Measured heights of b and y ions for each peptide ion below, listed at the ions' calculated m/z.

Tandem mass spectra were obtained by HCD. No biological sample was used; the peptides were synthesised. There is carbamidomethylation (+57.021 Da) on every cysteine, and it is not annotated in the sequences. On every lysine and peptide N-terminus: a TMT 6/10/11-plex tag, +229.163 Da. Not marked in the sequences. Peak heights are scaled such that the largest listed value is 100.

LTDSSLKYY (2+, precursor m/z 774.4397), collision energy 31
343.254	49	b1
345.145	1	y2
444.302	17	b2
559.329	100	b3
602.371	84	b7^2
646.361	11	b4
683.903	58	b8^2
702.402	22	y3
733.393	16	b5
815.486	8	y4
846.477	14	b6
902.518	8	y5
989.551	49	y6
1104.578	11	y7
1205.625	31	y8

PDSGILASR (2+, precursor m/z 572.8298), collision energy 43
175.119	100	y1
262.151	10	y2
333.188	9	y3
442.250	32	b2
446.272	7	y4
529.282	5	b3
559.356	2	y5
586.303	39	b4
616.378	5	y6
699.387	37	b5
703.410	47	y7
812.472	14	b6
818.437	5	y8
883.509	4	b7

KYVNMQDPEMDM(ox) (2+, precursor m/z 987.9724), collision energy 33
166.053	12	y1
281.080	13	y2
412.121	9	y3
587.428	14	b1
611.855	12	b6^2
638.216	17	y5
669.368	100	b7^2
717.894	4	b8^2
750.491	8	b2
753.243	2	y6
782.416	23	b9^2
847.936	3	b10^2
849.560	7	b3
905.449	12	b11^2
963.603	9	b4
1094.643	5	b5
1222.702	6	b6
1337.729	19	b7
1563.824	1	b9

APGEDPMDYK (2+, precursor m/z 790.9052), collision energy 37
301.207	80	b1
376.276	30	y1
398.260	3	b2
441.733	2	y5^2
455.282	4	b3
539.339	95	y2
584.324	11	b4
640.805	4	y9^2
654.366	19	y3
699.351	61	b5
785.406	8	y4
796.404	1	b6
882.459	100	y5
927.444	2	b7
997.486	7	y6
1042.471	15	b8
1183.550	5	y8
1280.603	25	y9

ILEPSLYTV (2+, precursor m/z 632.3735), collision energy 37
118.086	7	y1
219.134	52	y2
343.254	30	b1
382.197	2	y3
456.338	26	b2
585.381	100	b3
682.434	6	b4
769.466	83	b5
882.550	70	b6
1045.613	9	b7

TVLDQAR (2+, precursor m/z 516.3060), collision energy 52
175.119	100	y1
246.156	14	y2
331.218	62	b1
374.215	66	y3
430.286	63	b2
489.242	6	y4
543.370	20	b3
602.326	4	y5
658.397	34	b4
701.394	3	y6
786.456	2	b5

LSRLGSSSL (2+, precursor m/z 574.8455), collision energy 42
132.102	72	y1
219.134	100	y2
306.166	7	y3
343.254	56	b1
350.239	5	b4^2
378.750	14	b5^2
393.198	1	y4
422.266	14	b6^2
430.286	25	b2
450.219	5	y5
465.782	24	b7^2
509.298	53	b8^2
563.304	6	y6
586.387	6	b3
699.471	1	b4
719.405	5	y7
756.493	1	b5
806.437	33	y8
930.557	2	b7

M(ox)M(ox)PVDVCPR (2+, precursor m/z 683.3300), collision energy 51
175.119	16	y1
272.172	31	y2
377.206	7	b1
432.202	9	y3
524.241	3	b2
531.271	100	y4
646.298	7	y5
745.366	3	y6
842.419	20	y7

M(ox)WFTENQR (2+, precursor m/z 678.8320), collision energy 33
175.119	100	y1
303.178	20	y2
377.206	46	b1
417.220	90	y3
546.263	39	y4
563.285	17	b2
710.353	19	b3
794.379	40	y6
811.401	14	b4
940.444	12	b5
980.458	59	y7
1054.487	6	b6
1182.545	3	b7

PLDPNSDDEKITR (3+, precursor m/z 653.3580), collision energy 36
175.119	20	y1
276.167	2	y2
373.758	7	y4^2
438.279	24	y5^2
440.307	5	b2
495.793	25	y6^2
553.306	4	y7^2
555.334	70	b3
596.822	2	y8^2
702.370	100	y10^2
759.883	4	y11^2
766.430	4	b5
785.412	5	b10^2
841.954	3	b11^2
892.478	11	b12^2
968.489	7	b7
990.578	3	y6
1083.516	8	b8
1105.605	2	y7
1212.558	2	b9
1403.733	5	y10

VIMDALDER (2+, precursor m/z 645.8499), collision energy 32
175.119	18	y1
304.162	100	y2
329.239	18	b1
419.188	1	y3
442.323	11	b2
573.363	5	b3
603.310	25	y5
688.390	34	b4
718.337	2	y6
759.427	14	b5
849.377	6	y7
872.511	8	b6
962.461	14	y8
987.538	62	b7
1116.581	6	b8

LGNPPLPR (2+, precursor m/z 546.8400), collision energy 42
175.119	16	y1
272.172	16	y2
290.184	1	y5^2
343.254	12	b1
385.256	2	y3
400.276	12	b2
482.309	5	y4
514.319	100	b3
579.361	23	y5
611.371	10	b4
693.404	2	y6
708.424	1	b5
750.426	11	y7
821.508	5	b6